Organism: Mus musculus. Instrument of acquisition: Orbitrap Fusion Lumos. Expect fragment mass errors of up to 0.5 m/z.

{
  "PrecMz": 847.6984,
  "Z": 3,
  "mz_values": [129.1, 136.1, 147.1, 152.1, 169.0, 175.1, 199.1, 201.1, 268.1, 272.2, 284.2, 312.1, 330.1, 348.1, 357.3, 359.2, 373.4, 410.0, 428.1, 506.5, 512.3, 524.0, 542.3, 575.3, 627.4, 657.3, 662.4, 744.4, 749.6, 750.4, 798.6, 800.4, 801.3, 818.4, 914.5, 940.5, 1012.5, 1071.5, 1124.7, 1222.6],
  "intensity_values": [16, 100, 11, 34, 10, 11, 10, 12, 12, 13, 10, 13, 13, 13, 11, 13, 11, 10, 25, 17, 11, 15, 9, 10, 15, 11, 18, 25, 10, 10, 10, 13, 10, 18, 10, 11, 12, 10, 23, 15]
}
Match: unknown